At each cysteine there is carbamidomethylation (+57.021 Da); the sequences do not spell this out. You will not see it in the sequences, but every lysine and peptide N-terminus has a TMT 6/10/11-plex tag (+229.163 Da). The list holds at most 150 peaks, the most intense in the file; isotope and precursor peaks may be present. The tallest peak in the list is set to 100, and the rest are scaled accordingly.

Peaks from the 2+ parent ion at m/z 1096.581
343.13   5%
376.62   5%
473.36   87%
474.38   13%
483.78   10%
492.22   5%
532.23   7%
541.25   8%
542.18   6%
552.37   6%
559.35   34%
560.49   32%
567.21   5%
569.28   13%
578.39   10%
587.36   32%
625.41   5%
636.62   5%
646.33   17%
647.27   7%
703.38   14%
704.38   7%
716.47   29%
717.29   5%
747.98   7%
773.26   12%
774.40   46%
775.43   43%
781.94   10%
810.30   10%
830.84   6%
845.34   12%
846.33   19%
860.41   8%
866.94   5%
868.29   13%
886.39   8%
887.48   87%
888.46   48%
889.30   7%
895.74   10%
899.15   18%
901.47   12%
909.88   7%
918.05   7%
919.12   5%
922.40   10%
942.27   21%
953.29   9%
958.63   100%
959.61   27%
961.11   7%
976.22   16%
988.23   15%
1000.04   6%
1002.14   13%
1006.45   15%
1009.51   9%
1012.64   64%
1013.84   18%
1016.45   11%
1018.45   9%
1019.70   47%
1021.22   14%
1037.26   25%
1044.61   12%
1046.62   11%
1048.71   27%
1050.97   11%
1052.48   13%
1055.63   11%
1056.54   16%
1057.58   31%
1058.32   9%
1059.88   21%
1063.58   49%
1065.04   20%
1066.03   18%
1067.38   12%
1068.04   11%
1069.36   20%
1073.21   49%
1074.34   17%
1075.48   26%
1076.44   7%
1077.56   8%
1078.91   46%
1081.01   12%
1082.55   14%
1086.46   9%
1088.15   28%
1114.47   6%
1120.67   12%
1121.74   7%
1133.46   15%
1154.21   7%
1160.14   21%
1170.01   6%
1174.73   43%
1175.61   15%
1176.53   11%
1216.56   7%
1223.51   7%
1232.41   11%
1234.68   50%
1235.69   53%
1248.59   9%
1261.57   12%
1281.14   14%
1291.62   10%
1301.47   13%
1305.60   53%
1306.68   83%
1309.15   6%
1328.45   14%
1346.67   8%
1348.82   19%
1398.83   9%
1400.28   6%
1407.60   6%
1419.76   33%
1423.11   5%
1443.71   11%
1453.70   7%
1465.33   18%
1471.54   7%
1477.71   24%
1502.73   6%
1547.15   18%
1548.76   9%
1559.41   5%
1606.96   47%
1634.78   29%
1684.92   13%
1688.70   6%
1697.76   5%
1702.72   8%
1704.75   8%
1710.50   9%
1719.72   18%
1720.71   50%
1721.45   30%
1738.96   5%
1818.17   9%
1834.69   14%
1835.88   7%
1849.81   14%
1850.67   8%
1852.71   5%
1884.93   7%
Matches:
1. LSESGAIMTDLEENPK (prob. 99%)
Modifications: only the fixed ones
Formula: C88[13C]8H160N20[15N]2O33S
Share of listed intensity explained: 31%
Backbone bonds with an ion: 12 of 15
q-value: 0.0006
Organism: Homo sapiens
Ions assigned:
y2: 473.36
y3: 587.36
y4: 716.47
y5: 845.34
y6: 958.63
y8: 1174.73
y9: 1305.60
y15: 1849.81
b1: 343.13
b3: 559.35
b4: 646.33
b5: 703.38
b6: 774.40
b7: 887.48
b8: 1018.45
b10: 1234.68
b14: 1719.72
y3-H2O: 569.28
y7-NH3: 1056.54
b3-H2O: 541.25
b10-H2O: 1216.56
b14-NH3: 1702.72
y2 M+1: 474.38
b4 M+1: 647.27
b5 M+1: 704.38
y4 M+1: 717.29
b7 M+1: 888.46
y6 M+1: 959.61
y8 M+1: 1175.61
y15 M+1: 1850.67

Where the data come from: In terms of species, the sample is from Homo sapiens. Conditions of this sample: fraction: 18. Proteins were proteolysed with trypsin. The instrument in this experiment was Orbitrap Fusion Lumos; ions were fragmented by CID. Fragment tolerance: 0.5 m/z.